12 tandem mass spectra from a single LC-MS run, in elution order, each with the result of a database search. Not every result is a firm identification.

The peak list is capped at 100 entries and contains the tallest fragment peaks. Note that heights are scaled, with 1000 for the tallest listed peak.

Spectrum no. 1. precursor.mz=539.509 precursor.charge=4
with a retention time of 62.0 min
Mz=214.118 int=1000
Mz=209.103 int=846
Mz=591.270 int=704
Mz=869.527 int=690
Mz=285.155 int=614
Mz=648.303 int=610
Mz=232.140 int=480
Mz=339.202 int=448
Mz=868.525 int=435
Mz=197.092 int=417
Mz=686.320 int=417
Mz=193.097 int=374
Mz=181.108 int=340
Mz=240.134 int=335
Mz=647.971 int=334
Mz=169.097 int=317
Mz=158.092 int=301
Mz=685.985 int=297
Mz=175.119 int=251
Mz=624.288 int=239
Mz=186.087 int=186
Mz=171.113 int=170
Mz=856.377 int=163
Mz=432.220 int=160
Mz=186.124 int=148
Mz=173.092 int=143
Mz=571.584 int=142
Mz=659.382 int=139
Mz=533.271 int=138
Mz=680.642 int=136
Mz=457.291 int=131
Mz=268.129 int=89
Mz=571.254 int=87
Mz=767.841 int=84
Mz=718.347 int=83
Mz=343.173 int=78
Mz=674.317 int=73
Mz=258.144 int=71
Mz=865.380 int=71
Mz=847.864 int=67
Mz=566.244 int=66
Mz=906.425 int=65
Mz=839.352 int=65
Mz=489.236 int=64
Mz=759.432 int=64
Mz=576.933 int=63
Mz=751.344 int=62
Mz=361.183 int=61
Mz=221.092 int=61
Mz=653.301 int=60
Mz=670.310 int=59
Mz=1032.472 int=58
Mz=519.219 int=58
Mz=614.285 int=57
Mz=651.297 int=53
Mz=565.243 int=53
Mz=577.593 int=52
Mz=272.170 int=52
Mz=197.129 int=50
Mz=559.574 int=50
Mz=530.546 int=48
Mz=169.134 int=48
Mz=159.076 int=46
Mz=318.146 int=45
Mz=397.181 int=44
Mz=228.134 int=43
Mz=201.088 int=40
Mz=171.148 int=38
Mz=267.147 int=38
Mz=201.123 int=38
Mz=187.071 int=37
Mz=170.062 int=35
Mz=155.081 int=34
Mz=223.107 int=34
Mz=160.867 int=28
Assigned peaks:
y1 175.119
y2 232.140
y3 361.183
y4 432.220
y5 533.271
y7 718.347
y17+++ 591.270
y18+++ 624.288
y19+++ 647.971
y20+++ 685.985
b2 214.118
b3 285.155
y1-NH3 158.092
y3-H2O 343.173
b2-NH3 197.092
b3-H2O 267.147
b3-NH3 268.129
b15-NH3++ 767.841
a2 186.124
internal AT-H2O 155.081
internal AD-CO 159.076
internal PV-CO 169.134
internal AV 171.113
internal AT 173.092
internal NA 186.087
internal AD 187.071
internal GY-CO 193.097
internal PV 197.129
internal AE 201.088
internal GY 221.092
internal AVG 228.134
y19+++ isotope 648.303
y20+++ isotope 686.320
Hits:
1. VNAVGYGESRPVADNATAEGR with a sodium ion in place of a proton (+21.982 Da); the site is not settled (0.90)
Source protein: Outer membrane porin F (oprF, P13794)
Protein's organism: Pseudomonas aeruginosa
Precursor neutral mass: 2154.007 Da

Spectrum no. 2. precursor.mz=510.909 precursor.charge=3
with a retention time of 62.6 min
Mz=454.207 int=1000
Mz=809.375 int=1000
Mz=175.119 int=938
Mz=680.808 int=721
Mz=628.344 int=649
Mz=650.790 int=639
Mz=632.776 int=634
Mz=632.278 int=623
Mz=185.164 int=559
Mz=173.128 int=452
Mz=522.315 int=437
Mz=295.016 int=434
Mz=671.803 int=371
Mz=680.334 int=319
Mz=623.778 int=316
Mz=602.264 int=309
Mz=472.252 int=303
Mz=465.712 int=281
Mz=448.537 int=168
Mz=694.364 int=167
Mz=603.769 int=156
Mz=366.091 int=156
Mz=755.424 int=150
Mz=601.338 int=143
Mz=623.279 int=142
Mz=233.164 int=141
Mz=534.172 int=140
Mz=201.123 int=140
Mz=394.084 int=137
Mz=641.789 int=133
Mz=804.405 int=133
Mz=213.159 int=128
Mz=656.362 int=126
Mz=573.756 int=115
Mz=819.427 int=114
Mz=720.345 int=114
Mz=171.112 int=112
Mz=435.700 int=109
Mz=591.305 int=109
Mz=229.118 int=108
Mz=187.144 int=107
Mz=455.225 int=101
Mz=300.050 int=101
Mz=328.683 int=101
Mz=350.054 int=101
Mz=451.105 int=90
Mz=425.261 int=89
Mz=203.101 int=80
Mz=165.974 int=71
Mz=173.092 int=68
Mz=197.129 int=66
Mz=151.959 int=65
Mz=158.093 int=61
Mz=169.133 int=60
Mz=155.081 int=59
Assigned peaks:
y1 175.119
y3 425.261
y4 522.315
y10++ 603.769
y11++ 632.278
y12++ 680.808
y12+++ 454.207
b2 171.112
b5 472.252
y1-NH3 158.093
y11-H2O++ 623.279
y12-H2O++ 671.803
y11++ isotope 632.776
Hits:
1. VAPGFEGGQQPLHR + a calcium ion in place of two protons (+37.947 Da) (site open) (0.90)
Source protein: Large ribosomal subunit protein uL15 (rplO, Q9HWF4)
Protein's organism: Pseudomonas aeruginosa
Precursor neutral mass: 1529.705 Da

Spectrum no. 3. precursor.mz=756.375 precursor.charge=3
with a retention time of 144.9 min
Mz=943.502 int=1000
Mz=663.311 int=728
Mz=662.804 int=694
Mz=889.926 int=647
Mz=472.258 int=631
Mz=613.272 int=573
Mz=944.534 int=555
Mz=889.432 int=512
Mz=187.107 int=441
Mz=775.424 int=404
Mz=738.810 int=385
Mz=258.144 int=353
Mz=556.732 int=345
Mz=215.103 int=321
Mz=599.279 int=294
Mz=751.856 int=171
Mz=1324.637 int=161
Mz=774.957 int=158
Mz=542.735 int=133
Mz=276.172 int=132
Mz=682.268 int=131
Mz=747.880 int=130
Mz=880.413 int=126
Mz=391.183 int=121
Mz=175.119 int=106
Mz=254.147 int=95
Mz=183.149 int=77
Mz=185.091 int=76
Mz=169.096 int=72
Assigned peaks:
y3 391.183
y7 775.424
y9 943.502
y9++ 472.258
y17++ 889.432
b2 215.103
b10++ 556.732
b11++ 613.272
b12++ 662.804
y2-H2O 258.144
y17-H2O++ 880.413
a2 187.107
internal PA 169.096
internal FK 276.172
b12++ isotope 663.311
y17++ isotope 889.926
Hits:
1. DVFKPGSDEVIVPAGTLIDEK with a calcium ion in place of two protons (+37.947 Da); the site is not settled (0.40)
2. other (0.60)
Precursor neutral mass: 2266.103 Da

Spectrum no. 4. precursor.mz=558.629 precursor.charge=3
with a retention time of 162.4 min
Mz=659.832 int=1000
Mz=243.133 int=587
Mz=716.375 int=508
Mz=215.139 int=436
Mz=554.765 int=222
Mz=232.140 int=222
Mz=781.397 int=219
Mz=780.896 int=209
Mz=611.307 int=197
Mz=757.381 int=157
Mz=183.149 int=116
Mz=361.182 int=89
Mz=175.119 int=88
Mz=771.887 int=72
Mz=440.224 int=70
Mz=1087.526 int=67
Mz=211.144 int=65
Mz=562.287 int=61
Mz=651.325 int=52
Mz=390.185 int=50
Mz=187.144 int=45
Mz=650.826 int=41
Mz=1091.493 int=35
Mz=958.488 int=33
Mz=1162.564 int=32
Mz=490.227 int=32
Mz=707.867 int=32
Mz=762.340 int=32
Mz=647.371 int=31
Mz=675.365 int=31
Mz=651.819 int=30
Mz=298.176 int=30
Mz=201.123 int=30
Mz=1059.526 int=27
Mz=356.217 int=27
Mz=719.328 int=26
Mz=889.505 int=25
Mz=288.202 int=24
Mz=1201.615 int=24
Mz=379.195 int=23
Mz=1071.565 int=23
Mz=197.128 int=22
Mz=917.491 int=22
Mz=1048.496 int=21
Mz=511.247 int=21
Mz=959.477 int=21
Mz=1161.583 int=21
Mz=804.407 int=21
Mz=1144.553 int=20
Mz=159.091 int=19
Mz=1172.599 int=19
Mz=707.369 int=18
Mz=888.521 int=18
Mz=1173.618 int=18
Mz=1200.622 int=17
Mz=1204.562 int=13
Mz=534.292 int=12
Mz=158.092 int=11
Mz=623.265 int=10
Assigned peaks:
y1 175.119
y2 232.140
y3 361.182
y4 490.227
y7 757.381
y7++ 379.195
y9++ 511.247
y10++ 554.765
y11++ 611.307
y12++ 659.832
y12+++ 440.224
y13++ 716.375
y14++ 780.896
b2 243.133
b3 356.217
b8 917.491
b10 1071.565
y1-NH3 158.092
y10-NH3 1091.493
y12-H2O++ 650.826
y12-NH3++ 651.325
y13-H2O++ 707.369
y13-NH3++ 707.867
y14-H2O++ 771.887
a2 215.139
a8 889.505
internal LP-CO 183.149
internal LS 201.123
internal LP 211.144
internal PLS 298.176
internal PLSLE[Cation:Na] 562.287
y14++ isotope 781.397
Hits:
1. IELPLSLEPGLEEGR with a sodium ion in place of a proton (+21.982 Da) (unlocalised) (0.90)
Source protein: Probable ATP-binding component of ABC transporter (PA3187, Q9HZ51)
Protein's organism: Pseudomonas aeruginosa
Precursor neutral mass: 1672.865 Da

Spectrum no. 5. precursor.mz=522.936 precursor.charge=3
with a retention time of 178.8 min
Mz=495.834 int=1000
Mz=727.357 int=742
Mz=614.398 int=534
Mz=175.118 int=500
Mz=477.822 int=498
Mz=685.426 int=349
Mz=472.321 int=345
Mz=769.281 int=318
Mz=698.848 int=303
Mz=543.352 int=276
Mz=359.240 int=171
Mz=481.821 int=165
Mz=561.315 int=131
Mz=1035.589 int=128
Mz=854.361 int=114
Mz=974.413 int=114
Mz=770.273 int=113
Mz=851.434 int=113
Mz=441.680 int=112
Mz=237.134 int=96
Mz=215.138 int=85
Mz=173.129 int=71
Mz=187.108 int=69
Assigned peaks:
y1 175.118
y3 359.240
y4 472.321
y5 543.352
y6 614.398
y7 685.426
y11++ 561.315
y13++ 698.848
y14++ 727.357
b7 769.281
internal TL 215.138
Hits:
1. LGC[Carbamidomethyl]DAETLAAALLAR, carrying a sodium ion in place of a proton (+21.982 Da) at an undetermined site (0.90)
Source protein: ATP-dependent RNA helicase DeaD (deaD, Q9I003)
Protein's organism: Pseudomonas aeruginosa
Precursor neutral mass: 1565.786 Da

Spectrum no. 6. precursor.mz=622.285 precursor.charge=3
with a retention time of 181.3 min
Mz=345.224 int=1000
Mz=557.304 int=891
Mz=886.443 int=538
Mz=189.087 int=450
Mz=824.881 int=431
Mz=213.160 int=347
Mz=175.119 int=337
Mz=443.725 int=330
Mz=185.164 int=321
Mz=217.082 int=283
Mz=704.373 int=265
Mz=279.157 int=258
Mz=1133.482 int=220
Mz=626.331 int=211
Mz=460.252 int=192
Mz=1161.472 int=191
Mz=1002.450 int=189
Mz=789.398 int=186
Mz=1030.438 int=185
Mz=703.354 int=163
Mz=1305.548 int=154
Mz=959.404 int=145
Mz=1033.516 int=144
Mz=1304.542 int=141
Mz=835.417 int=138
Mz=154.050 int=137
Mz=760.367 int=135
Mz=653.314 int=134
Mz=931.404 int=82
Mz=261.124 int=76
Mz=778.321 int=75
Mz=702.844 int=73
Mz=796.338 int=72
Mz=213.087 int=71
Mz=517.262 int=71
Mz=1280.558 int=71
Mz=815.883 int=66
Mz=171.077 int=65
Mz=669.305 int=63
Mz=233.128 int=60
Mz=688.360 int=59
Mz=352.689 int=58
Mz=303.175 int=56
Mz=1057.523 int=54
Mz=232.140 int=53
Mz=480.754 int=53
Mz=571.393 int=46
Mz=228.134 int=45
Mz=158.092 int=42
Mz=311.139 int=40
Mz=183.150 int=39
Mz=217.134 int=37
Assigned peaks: none
Hits: no peptide assigned
Precursor neutral mass: 1863.833 Da

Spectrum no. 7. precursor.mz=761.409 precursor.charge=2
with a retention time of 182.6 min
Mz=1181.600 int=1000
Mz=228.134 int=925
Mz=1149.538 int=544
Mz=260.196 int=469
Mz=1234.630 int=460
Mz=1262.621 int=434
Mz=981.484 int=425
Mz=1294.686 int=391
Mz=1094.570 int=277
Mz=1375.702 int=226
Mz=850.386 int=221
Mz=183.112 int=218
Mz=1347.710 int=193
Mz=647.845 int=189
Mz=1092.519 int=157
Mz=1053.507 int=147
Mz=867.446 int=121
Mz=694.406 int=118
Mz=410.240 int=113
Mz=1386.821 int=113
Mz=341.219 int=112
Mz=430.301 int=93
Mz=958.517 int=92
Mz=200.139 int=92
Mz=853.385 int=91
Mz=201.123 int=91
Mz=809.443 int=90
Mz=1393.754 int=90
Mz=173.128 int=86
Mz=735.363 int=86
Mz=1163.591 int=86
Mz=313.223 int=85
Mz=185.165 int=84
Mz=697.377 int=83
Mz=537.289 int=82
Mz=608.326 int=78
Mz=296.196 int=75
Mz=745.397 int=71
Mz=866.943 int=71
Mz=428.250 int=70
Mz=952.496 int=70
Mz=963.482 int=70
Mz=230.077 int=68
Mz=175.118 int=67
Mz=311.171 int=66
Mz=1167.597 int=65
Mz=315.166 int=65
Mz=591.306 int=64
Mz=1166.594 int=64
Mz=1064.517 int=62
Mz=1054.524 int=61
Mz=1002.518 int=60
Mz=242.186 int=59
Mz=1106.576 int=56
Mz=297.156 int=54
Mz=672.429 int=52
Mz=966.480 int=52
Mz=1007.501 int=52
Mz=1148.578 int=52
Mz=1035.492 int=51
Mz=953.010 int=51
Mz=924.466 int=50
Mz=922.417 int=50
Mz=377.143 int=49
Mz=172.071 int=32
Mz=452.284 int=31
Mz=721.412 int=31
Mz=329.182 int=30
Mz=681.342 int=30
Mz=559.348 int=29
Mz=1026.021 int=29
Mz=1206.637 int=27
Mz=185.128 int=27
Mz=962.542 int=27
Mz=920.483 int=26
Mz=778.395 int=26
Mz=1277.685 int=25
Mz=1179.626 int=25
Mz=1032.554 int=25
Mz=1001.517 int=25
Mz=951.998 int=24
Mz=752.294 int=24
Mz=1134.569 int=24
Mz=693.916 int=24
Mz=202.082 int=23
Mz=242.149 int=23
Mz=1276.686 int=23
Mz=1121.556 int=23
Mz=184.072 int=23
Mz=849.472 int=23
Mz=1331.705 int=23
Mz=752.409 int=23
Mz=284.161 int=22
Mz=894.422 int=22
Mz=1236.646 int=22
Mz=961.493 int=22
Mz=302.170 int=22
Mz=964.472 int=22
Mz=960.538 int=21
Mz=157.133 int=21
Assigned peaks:
y2 260.196
y4 430.301
y5 559.348
y6 672.429
y7 809.443
y8 924.466
y9 981.484
y10 1094.570
y11 1181.600
y11++ 591.306
y12 1294.686
y12++ 647.845
y13 1393.754
y13++ 697.377
b3 228.134
b4 341.219
b5 428.250
b9 850.386
b10 963.482
b11 1092.519
b12 1149.538
b13 1262.621
b14 1375.702
y2-H2O 242.186
y11-H2O 1163.591
b5-H2O 410.240
a3 200.139
a4 313.223
a11 1064.517
a13 1234.630
a14 1347.710
precursor-H2O++ 752.409
internal IS-CO 173.128
internal IS-H2O 183.112
internal IS 201.123
Hits:
1. GAVISLGDDIEGILK plus a sodium ion in place of a proton (+21.982 Da), site not determined (0.90)
Source protein: Small ribosomal subunit protein bS1 (rpsA, Q9HZ71)
Protein's organism: Pseudomonas aeruginosa
Precursor neutral mass: 1520.803 Da

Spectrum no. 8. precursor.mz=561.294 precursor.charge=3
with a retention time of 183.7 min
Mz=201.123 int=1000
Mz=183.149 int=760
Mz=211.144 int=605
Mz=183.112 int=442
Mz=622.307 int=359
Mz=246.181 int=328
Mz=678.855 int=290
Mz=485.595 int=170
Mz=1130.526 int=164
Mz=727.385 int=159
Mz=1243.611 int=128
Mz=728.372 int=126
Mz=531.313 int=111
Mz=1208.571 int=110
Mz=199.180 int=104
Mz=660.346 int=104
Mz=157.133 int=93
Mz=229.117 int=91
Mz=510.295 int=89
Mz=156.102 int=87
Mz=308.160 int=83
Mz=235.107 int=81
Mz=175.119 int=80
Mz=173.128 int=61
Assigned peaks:
y2 246.181
y5 531.313
y10 1130.526
y11 1243.611
y11++ 622.307
y12++ 678.855
y13++ 727.385
b2 229.117
b11 1208.571
b3-H2O 308.160
a2 201.123
internal PL-CO 183.149
internal PL 211.144
Hits:
1. EVPLLADYLDGVEVK and a sodium ion in place of a proton (+21.982 Da), position not fixed by the fragments (0.90)
Source protein: Phosphoglycerate kinase (pgk, Q9I5Y4)
Protein's organism: Pseudomonas aeruginosa
Precursor neutral mass: 1680.860 Da

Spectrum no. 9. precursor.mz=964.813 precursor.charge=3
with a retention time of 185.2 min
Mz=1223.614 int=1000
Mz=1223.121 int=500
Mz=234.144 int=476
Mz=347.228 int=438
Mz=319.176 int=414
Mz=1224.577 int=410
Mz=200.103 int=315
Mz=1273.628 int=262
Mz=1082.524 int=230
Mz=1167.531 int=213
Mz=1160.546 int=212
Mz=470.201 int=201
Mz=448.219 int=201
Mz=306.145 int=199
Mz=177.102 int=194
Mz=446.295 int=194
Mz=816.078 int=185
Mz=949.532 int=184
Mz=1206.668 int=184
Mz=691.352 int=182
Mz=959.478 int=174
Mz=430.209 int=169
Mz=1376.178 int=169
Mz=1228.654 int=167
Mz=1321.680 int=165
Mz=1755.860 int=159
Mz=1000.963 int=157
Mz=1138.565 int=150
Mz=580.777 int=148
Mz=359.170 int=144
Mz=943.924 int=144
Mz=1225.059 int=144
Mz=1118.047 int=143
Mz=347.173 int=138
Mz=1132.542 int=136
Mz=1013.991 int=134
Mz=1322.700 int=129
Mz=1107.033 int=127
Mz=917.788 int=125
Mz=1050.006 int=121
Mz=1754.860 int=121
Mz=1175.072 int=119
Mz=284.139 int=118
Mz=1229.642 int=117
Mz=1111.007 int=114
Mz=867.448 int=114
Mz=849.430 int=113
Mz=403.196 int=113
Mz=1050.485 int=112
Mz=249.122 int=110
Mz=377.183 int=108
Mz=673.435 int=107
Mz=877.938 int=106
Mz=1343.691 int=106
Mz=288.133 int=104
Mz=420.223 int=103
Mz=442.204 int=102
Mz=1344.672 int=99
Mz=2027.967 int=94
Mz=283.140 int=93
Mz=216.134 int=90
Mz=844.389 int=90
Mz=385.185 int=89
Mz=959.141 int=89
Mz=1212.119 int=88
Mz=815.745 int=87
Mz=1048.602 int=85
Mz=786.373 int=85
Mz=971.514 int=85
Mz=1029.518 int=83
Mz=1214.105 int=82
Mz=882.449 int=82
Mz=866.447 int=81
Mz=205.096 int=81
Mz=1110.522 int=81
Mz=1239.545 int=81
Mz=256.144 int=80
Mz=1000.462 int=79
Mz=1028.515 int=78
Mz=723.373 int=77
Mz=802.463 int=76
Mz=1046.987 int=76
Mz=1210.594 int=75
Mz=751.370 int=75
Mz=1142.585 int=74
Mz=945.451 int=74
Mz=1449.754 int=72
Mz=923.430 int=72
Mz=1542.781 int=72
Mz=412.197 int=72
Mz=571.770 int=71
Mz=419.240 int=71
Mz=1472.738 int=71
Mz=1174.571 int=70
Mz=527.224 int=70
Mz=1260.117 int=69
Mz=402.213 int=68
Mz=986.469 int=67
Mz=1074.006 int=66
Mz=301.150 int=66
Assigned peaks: none
Hits: no peptide assigned
Precursor neutral mass: 2891.417 Da

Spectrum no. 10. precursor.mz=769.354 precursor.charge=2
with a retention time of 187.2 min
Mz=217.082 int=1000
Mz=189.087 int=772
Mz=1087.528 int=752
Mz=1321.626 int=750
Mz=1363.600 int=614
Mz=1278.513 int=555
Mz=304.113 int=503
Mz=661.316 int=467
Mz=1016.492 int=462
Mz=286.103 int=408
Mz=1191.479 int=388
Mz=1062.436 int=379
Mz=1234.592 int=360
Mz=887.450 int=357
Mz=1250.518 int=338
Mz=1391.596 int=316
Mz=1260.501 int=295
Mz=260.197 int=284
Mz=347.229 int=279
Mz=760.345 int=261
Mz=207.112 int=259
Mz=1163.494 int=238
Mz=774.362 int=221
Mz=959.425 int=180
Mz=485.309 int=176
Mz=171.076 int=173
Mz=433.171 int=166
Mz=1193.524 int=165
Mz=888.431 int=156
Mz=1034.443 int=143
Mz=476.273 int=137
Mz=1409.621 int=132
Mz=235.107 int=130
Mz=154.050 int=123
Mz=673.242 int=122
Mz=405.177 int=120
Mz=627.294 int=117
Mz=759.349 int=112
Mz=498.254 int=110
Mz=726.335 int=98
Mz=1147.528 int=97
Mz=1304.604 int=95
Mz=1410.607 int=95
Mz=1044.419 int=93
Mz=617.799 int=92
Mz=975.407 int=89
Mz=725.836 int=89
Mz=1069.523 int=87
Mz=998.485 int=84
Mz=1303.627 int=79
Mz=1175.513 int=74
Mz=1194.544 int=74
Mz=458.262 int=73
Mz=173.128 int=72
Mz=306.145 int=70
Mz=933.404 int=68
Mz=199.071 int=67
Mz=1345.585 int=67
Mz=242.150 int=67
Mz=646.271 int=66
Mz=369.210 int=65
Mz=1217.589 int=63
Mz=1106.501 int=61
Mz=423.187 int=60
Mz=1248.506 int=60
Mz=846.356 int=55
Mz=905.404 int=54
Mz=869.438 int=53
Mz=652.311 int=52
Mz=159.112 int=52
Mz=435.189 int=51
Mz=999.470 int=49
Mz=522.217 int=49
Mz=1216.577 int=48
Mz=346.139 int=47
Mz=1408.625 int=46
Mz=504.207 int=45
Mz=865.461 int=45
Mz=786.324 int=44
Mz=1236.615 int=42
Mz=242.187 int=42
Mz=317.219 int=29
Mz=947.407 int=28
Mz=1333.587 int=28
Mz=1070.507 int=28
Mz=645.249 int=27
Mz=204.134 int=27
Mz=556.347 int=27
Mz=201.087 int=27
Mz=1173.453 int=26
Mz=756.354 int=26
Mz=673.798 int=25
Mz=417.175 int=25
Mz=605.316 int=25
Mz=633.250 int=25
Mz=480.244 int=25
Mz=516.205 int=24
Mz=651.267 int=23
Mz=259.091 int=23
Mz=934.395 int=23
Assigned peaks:
y2 260.197
y3 347.229
y4 476.273
y5 605.316
y7 865.461
y8 1016.492
y9 1087.528
y10 1234.592
y10++ 617.799
y11 1321.626
y11++ 661.316
y12++ 725.836
b2 217.082
b3 304.113
b5 522.217
b6 673.242
b7 786.324
b8 933.404
b9 1062.436
b10 1191.479
b11 1278.513
b12 1391.596
y2-H2O 242.187
y4-H2O 458.262
y8-H2O 998.485
y8-NH3 999.470
y9-H2O 1069.523
y9-NH3 1070.507
y10-H2O 1216.577
y11-H2O 1303.627
y11-NH3 1304.604
y11-H2O++ 652.311
b2-H2O 199.071
b3-H2O 286.103
b4-H2O 433.171
b5-H2O 504.207
b9-H2O 1044.419
b11-H2O 1260.501
a2 189.087
a6 645.249
a8 905.404
a9 1034.443
a11 1250.518
a12 1363.600
precursor-H2O++ 760.345
internal SF-CO 207.112
internal SF 235.107
internal EE 259.091
internal SFA 306.145
internal ESFA 435.189
y12++ isotope 726.335
y10-H2O isotope 1217.589
Hits:
1. SESFAELFEESLK + a sodium ion in place of a proton (+21.982 Da) (site open) (0.90)
Source protein: Small ribosomal subunit protein bS1 (rpsA, Q9HZ71)
Protein's organism: Pseudomonas aeruginosa
Precursor neutral mass: 1536.693 Da

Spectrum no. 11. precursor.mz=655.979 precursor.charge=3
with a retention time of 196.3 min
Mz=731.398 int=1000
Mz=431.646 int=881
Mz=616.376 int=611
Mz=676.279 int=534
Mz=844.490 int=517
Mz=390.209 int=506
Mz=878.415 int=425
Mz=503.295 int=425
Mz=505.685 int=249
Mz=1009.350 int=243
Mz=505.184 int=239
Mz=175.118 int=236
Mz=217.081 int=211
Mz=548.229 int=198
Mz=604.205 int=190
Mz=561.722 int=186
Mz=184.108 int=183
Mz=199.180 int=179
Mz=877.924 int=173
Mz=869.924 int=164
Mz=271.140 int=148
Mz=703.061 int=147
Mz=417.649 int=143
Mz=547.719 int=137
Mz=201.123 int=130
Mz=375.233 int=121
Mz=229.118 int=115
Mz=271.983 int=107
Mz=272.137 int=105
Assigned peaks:
y1 175.118
y3 390.209
y4 503.295
y5 616.376
y6 731.398
y7 844.490
y15++ 877.924
b6 604.205
b9 1009.350
y2-NH3 272.137
a2 184.108
internal LD-CO 201.123
internal LD 229.118
Hits:
1. NPPAGEEEFLLDLITNR with a calcium ion in place of two protons (+37.947 Da) (unlocalised) (0.90)
Source protein: Aconitate hydratase B (acnB, Q9I2V5)
Protein's organism: Pseudomonas aeruginosa
Precursor neutral mass: 1964.915 Da

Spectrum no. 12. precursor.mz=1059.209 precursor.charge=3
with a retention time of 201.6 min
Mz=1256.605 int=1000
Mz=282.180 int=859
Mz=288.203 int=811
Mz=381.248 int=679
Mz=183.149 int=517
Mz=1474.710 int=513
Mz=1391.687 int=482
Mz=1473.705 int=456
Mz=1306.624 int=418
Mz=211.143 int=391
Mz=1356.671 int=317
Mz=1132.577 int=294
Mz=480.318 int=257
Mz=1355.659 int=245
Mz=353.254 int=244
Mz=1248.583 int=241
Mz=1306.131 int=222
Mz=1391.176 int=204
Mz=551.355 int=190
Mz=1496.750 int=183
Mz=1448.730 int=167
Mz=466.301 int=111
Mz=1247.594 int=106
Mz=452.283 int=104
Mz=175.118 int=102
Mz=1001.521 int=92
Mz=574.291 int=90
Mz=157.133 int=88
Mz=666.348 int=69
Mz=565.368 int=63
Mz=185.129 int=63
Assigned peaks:
y1 175.118
y2 288.203
y5 574.291
y9 1001.521
y10 1132.577
y11 1247.594
y23++ 1256.605
y24++ 1306.131
y25++ 1355.659
y26++ 1391.176
b2 185.129
b3 282.180
b5 466.301
b6 565.368
a2 157.133
internal IP-CO 183.149
internal IP 211.143
internal PIAV 381.248
internal PIAVV 480.318
y24++ isotope 1306.624
y26++ isotope 1391.687
Hits:
1. AIPIAVVPFGFQGGNVLPEDMSNIIGNDLR and a sodium ion in place of a proton (+21.982 Da), position not fixed by the fragments (0.40)
2. other (0.60)
Precursor neutral mass: 3174.605 Da

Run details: The sample comes from Pseudomonas aeruginosa PAO1. Experimental condition: material: cells; medium: M9 minimal medium; time: 16 h (mid-log phase). Peptides were generated by digestion with trypsin. Spectrometer: Q Exactive.